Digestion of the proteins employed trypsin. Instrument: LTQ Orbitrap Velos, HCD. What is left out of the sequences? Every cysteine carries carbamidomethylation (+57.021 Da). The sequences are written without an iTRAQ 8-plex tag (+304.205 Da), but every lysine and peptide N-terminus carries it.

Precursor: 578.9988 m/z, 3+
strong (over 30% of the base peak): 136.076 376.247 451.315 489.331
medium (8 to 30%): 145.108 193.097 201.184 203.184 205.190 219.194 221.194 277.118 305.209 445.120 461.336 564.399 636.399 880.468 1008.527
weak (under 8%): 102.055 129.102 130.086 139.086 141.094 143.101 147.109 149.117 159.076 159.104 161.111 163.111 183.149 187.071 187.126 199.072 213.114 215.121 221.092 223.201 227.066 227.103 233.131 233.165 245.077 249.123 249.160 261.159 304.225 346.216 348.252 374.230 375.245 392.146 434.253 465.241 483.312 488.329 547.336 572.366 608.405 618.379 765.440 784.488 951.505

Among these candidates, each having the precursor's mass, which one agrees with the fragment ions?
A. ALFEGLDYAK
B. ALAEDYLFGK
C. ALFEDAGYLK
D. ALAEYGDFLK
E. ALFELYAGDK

Option C. Matched b and y ions by option: 5 for A, 3 for B, 10 for C, 4 for D and 5 for E.

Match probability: 99%
Peaks accounted for:
  451.315 y1+
  564.399 y2+
  784.488 y4+
  376.247 b1+
  489.331 b2+
  636.399 b3+
  765.440 b4+
  880.468 b5+
  951.505 b6+
  1008.527 b7+
  348.252 a1+
  461.336 a2+
  608.405 a3+
  159.076 int. DA-CO
  187.071 int. DA
  193.097 int. GY-CO
  221.092 int. GY
  227.066 int. ED-H2O
  233.165 int. LF-CO
  245.077 int. ED
  249.123 int. FE-CO
  261.159 int. LF
  277.118 int. FE
  392.146 int. FED
  102.055 Imm-E
  136.076 Imm-Y
  305.209 whole tag